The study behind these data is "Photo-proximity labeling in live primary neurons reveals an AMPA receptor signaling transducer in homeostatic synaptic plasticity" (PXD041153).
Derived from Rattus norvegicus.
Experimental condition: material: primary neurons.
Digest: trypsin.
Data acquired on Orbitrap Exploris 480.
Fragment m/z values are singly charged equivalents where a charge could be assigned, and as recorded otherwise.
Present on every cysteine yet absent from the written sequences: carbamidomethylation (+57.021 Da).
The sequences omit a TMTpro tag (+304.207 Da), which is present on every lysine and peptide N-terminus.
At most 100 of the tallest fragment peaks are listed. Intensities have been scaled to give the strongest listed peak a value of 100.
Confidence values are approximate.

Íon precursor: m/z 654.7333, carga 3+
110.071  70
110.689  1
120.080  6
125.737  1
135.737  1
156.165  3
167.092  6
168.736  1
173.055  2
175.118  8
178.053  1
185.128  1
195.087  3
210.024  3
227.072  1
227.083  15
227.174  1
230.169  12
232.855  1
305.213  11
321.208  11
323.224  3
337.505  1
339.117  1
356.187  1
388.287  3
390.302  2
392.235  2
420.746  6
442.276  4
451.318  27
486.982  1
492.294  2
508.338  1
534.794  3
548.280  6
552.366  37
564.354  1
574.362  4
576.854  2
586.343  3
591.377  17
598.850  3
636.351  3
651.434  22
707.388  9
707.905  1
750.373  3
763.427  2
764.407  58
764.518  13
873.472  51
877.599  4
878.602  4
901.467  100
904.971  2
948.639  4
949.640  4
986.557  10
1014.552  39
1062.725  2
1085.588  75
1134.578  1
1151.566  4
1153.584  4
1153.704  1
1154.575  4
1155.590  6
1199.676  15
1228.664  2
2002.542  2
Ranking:
1. ETTAGHLALLVTK (very strong)
Elemental formula: C76[13C]14H154N18[15N]4O25; Theoretical neutral mass: 1961.1807 Da; Protein's organism: Rattus norvegicus; Measured neutral mass: 1961.178 Da; Order not shown by the fragments: E1-T3
Fragment ions: 110.071 is imm(H), 167.092 is int GH-CO, 185.128 is int LA, 195.087 is int GH, 227.174 is int LL, 305.213 is intact tag, 451.318 is y1, 552.366 is y2, 591.377 is y8-NH3^2, 636.351 is b3, 651.434 is y3, 707.388 is b4, 764.407 is b5, 764.518 is y4, 873.472 is a6, 877.599 is y5, 878.602 is y5 M+1, 901.467 is b6, 948.639 is y6, 949.640 is y6 M+1, 986.557 is a7, 1014.552 is b7, 1085.588 is b8